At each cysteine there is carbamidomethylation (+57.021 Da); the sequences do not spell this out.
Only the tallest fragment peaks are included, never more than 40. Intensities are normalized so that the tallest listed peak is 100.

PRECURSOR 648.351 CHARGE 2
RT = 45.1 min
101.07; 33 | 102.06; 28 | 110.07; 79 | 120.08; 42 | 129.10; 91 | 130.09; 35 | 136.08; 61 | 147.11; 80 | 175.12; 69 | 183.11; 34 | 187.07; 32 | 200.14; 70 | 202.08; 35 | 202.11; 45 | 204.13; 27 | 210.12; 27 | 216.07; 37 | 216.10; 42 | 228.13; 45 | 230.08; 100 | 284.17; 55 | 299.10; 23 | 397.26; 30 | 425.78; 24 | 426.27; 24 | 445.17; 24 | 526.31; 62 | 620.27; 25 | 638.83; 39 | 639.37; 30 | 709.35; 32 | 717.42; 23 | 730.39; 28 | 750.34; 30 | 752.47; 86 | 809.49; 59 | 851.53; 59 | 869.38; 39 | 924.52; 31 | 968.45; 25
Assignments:
101.07  imm(Q)
102.06  imm(E)
110.07  imm(H)
129.10  y1-H2O
130.09  y1-NH3
147.11  y1
200.14  internal-QV-CO
202.08  a2
216.10  internal-SQ
228.13  internal-QV
230.08  b2
284.17  y2
299.10  b3-H2O
397.26  y3
426.27  y7(2+)
445.17  b4
752.47  y6
851.53  y7
Potential peptides:
* NDSQVLIELHK (secure)
Chemical formula: C56H94N16O19 | Monoisotopic mass: 1294.6881 Da | Share of listed intensity explained: 53% | Bonds covered: 6 of 10 | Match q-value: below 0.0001 | Observed mass: 1294.687 Da | Residues whose order the peaks leave open: N1-D2, S3-Q4, L6-E8

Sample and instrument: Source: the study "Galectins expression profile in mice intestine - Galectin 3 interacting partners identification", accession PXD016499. The specimen is from Mus musculus. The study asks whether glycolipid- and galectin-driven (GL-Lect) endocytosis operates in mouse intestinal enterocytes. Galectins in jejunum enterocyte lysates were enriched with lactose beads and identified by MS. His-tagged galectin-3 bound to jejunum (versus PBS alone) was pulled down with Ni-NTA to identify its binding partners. The sample: strain: C57BL/6; material: jejunum enterocytes. Enzyme: trypsin. Fragment ions were generated by HCD.